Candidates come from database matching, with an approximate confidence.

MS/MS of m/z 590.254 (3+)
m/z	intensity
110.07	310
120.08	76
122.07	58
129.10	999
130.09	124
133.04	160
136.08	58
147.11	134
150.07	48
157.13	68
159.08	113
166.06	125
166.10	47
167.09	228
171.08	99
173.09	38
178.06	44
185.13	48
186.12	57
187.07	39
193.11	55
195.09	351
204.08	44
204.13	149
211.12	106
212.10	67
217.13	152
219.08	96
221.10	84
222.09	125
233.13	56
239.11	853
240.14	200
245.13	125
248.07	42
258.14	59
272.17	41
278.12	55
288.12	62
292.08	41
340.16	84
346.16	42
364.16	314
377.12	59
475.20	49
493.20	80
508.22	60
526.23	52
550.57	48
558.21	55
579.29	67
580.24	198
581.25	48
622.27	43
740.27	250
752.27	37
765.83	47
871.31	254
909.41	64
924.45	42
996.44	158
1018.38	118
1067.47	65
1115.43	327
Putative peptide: THTGEKPFMC(+57.02)SEC(+57.02)GK [very strong, 99%]
Modified residues: carbamidomethylation on C10 and carbamidomethylation on C13
Share of listed intensity explained: 68%
Cleavages seen: 12 of 14
Order not fixed by the main ion series: T1-H2, G4-E5
Peaks accounted for:
immonium H 110.07
immonium F 120.08
y(1)-H2O+ 129.10
y(1)-NH3+ 130.09
immonium C(cam) 133.04
y(1)+ 147.11
int. TG 159.08
y(2)-H2O+ 186.12
int. GE 187.07
y(2)+ 204.13
a(2)+ 211.12
int. PF-CO 217.13
b(2)-H2O+ 221.10
b(2)+ 239.11
int. PF 245.13
int. C(+57.02)S 248.07
int. EK 258.14
int. TGE 288.12
int. MC(+57.02) 292.08
b(3)+ 340.16
y(3)-H2O+ 346.16
y(3)+ 364.16
y(4)-H2O+ 475.20
y(4)+ 493.20
b(5)-H2O+ 508.22
b(5)+ 526.23
y(5)+ 580.24
y(10)++ 622.27
y(6)+ 740.27
int. PFMC(+57.02)SE 752.27
y(7)+ 871.31
y(8)+ 1018.38
y(9)+ 1115.43

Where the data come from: Conditions of this sample: run type: standard. Precursors were fragmented using HCD. Origin: chemical peptide synthesis.